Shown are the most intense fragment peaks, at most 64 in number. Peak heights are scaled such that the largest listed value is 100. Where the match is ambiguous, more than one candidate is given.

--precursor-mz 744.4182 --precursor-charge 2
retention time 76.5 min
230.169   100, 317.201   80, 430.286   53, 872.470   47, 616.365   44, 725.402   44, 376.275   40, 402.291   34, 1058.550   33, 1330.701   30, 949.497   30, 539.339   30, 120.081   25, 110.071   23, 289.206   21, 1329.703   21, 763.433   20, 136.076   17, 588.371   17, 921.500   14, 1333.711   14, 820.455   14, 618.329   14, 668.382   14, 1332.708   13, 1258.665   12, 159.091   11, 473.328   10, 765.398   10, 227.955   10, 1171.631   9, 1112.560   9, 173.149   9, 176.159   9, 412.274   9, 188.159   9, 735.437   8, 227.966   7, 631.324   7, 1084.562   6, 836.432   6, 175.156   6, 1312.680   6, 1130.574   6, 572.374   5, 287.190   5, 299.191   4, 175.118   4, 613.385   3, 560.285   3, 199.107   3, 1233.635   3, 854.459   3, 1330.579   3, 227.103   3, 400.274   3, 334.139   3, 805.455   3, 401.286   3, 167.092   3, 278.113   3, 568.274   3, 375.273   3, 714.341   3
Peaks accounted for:
376.275: y(1)
539.339: y(2)
668.382: y(3)
725.402: y(4)
872.470: y(5)
1058.550: y(6)
1171.631: y(7)
317.201: b(1)
430.286: b(2)
616.365: b(3)
763.433: b(4)
820.455: b(5)
949.497: b(6)
1112.560: b(7)
854.459: y(5)-H2O
412.274: b(2)-H2O
289.206: a(1)
402.291: a(2)
588.371: a(3)
735.437: a(4)
921.500: a(6)
1084.562: a(7)
334.139: internal-FGE
120.081: Imm-F
136.076: Imm-Y
159.091: Imm-W
230.169: tag ion
Hits:
* [+229.1629]-SIWFGEYK[+229.1629] (confidence 99%)
Mods: a TMT 6/10/11-plex tag on the N-terminus and a TMT 6/10/11-plex tag on K8
Calculated monoisotopic mass: 1486.8226 Da
Precursor error: -0.5 ppm
Cleavages seen: 7 of 7
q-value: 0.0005
Neutral mass: 1486.822 Da

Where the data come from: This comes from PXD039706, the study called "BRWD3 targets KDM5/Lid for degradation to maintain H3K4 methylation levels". The sample was obtained from Drosophila melanogaster. Sample details: material: embryos; time: 18-24 h after egg laying; extract: anti-HA immunoprecipitation; mixed conditions: BRWD3-HA IP and Oregon-R control IP, 3 replicates each. Proteins were proteolysed with trypsin. Acquired on Orbitrap Fusion with HCD.